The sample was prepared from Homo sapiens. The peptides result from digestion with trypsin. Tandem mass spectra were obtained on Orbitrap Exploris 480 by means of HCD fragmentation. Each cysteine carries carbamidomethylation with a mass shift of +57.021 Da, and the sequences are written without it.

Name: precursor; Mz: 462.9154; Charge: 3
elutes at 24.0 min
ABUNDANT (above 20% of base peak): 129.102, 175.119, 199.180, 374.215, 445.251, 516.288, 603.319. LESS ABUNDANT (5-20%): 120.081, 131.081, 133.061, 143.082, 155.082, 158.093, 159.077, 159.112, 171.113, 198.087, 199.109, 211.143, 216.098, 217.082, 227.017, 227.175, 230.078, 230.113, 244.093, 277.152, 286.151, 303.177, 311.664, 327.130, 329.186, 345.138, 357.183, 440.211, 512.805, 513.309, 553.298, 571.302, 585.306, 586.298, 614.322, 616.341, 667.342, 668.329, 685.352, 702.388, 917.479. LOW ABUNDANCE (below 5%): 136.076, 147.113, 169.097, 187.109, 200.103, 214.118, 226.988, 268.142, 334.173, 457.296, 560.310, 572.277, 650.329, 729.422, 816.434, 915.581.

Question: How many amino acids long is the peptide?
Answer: 13 residues in total.

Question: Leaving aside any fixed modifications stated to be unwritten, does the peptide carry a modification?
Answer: Negative.

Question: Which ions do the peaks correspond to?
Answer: 131.081 -> int. SA-CO, 143.082 -> int. AA, 158.093 -> y(1)-NH3+, 159.077 -> int. SA, 159.112 -> int. VS-CO, 169.097 -> int. VS-H2O, 175.119 -> y(1)+, 187.109 -> int. VS, 198.087 -> int. TN-H2O, 199.180 -> a(2)+, 200.103 -> int. AQ, 214.118 -> int. NV, 216.098 -> int. TN, 227.175 -> b(2)+, 230.113 -> int. QT, 244.093 -> int. DQ, 286.151 -> y(2)-NH3+, 303.177 -> y(2)+, 327.130 -> int. DQT-H2O, 345.138 -> int. DQT, 374.215 -> y(3)+, 445.251 -> y(4)+, 516.288 -> y(5)+, 553.298 -> b(5)-H2O+, 571.302 -> b(5)+, 572.277 -> y(11)-NH3++, 585.306 -> y(6)-H2O+, 586.298 -> y(6)-NH3+, 603.319 -> y(6)+, 667.342 -> b(6)-H2O+, 668.329 -> b(6)-NH3+, 685.352 -> b(6)+, 702.388 -> y(7)+, 816.434 -> y(8)+, 917.479 -> y(9)+

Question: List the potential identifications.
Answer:
#1 ILDQTNVSAAAQR, probability 99%

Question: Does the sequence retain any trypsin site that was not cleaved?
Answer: No site was missed.

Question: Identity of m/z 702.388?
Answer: m/z 702.388 represents y(7)+, namely the last 7 residues (VSAAAQR), charge 1+.